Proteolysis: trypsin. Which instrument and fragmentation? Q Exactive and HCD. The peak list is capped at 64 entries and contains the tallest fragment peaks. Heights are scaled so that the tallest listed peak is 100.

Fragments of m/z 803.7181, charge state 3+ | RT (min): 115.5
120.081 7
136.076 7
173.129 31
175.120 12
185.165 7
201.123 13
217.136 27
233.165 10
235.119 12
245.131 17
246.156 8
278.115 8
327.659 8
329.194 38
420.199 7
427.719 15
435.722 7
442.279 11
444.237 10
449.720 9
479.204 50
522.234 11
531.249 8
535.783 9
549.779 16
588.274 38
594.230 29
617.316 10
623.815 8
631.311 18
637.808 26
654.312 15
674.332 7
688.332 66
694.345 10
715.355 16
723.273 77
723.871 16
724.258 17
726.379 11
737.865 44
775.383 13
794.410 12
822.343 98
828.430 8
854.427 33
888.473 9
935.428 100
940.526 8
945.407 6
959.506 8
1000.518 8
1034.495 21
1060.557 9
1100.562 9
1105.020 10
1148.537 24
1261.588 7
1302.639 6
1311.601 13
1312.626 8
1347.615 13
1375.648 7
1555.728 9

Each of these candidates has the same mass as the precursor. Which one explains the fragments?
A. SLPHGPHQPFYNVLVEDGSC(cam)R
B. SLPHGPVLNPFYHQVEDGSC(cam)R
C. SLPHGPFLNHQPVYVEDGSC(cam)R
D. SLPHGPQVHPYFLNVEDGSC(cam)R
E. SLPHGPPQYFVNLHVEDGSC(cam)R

Select A (SLPHGPHQPFYNVLVEDGSC(cam)R).

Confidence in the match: almost certain, 99%
Marked peaks:
175.12: y1
479.20: y4
594.23: y5
723.27: y6
822.34: y7
935.43: y8
1034.50: y9
1148.54: y10
1311.60: y11
1555.73: y13
1105.02: y19++
201.12: b2
854.43: b8
427.72: b8++
549.78: b10++
631.31: b11++
1375.65: b12
688.33: b12++
737.87: b13++
794.41: b14++
173.13: a2
235.12: internal-PH
245.13: internal-PF
278.12: internal-YN
420.20: internal-GPHQ
522.23: internal-PFYN
654.31: internal-PHGPHQ
120.08: immonium F
136.08: immonium Y